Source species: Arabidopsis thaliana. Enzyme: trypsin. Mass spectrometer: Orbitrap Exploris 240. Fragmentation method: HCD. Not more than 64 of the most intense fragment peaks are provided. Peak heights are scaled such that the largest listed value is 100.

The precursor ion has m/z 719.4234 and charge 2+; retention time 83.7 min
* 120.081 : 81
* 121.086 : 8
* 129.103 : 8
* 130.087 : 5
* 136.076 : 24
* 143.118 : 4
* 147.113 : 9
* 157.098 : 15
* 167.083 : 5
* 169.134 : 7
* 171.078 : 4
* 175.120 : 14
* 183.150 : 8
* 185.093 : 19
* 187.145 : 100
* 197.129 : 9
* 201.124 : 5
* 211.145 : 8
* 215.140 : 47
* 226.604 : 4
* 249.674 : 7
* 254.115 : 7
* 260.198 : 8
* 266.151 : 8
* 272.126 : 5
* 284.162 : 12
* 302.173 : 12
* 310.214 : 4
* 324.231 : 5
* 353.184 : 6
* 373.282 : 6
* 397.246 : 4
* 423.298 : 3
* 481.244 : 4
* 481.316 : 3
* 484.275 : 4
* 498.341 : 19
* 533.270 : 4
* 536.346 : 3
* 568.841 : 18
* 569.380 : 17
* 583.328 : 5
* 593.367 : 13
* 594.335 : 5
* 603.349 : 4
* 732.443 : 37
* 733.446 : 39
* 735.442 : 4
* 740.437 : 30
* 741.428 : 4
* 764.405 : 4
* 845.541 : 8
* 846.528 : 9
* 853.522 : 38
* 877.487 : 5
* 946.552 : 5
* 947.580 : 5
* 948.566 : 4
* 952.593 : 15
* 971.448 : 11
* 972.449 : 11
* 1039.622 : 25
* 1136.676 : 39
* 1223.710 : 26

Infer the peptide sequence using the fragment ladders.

Precursor m/z 719.4234, charge 2+, neutral mass 1436.832 Da.

Start at 19.018 (water plus a proton) and follow the y series from the C-terminus:
y1 147.113: +128.095 = K
y2 260.198: +113.085 = L/I
y3 373.282: +113.084 = L/I
y4 536.346: +163.064 = Y
y5 593.367: +57.021 = G
y6 740.437: +147.070 = F
y7 853.522: +113.085 = L/I
y8 952.593: +99.071 = V
y9 1039.622: +87.029 = S
y10 1136.676: +97.054 = P
y11 1223.710: +87.034 = S
From the last y ion to the whole peptide (MH+): 214.13 = maybe L/I + T; order not shown

b ions, from the N-terminus, starting at a proton (1.007):
b2 215.140: +214.133 = maybe L/I + T; order not shown
b3 302.173: +87.033 = S

So far the sequence reads <gap 214.133>SPSVLFGYLLK, with masses in place of the unread parts. Each L may be isoleucine.

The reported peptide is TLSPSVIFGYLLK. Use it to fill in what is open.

- TL: calculated 214.132, observed 214.133
Calculated mass 1436.828 Da; observed 1436.832 Da.

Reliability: secure, 99%
Peak annotations: a2 187.15, immonium F 120.08, b2 215.14, y10 1136.68, y7 853.52, y6 740.44, y11 1223.71, y9 1039.62, immonium Y 136.08, int SP 185.09, y10^2+ 568.84, y8 952.59, int SP-28 157.10, y5 593.37, b3-18 284.16, b3 302.17, b2-18 197.13, y1 147.11, y1-18 129.10, y2 260.20, int SPS-18 254.12, y3 373.28, int SPS 272.13, int LS 201.12, y1-17 130.09, int SP-18 167.08, int PSVI 397.25, int IFGY 481.24, y11-18^2+ 603.35, y4 536.35